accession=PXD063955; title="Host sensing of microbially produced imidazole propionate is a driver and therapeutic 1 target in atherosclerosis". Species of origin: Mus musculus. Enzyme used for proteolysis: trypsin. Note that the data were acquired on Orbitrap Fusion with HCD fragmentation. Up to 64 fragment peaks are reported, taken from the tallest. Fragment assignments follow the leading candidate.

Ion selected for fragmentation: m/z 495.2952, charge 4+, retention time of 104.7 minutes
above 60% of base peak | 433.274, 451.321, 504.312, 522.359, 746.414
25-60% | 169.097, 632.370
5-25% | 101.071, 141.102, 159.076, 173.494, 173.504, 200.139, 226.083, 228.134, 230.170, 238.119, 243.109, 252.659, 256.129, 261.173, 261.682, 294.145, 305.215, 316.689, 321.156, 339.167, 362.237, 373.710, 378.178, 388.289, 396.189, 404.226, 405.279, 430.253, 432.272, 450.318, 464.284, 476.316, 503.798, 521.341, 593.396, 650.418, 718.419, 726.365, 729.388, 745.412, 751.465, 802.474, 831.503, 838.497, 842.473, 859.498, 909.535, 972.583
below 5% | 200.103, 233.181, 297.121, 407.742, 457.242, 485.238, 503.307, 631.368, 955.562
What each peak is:
ion	m/z
y(1)	451.321
y(2)	522.359
y(2)++	261.682
y(3)	593.396
y(4)	650.418
y(5)	751.465
y(6)	838.497
y(7)	909.535
y(8)++	503.798
b(1)	362.237
b(2)	433.274
b(3)	504.312
b(4)	632.370
b(5)	746.414
b(6)	859.498
b(7)	972.583
b(5)-NH3	729.388
b(6)-NH3	842.473
b(7)-NH3	955.562
a(2)	405.279
a(3)	476.316
a(5)	718.419
a(6)	831.503
PA-CO internal	141.102
AS internal	159.076
PA internal	169.097
AQ internal	200.103
NI-CO internal	200.139
NI internal	228.134
PAS-H2O internal	238.119
QN internal	243.109
PAS internal	256.129
PASTGA internal	485.238
Q immonium	101.071
intact tag	305.215
Proposed peptide: [+304.2071]-GAAQNIIPASTGAAK[+304.2071] (99%)
Theoretical neutral mass: 1977.1504 Da; Precursor mass error: +0.6 ppm; Order not fixed by the main ion series: none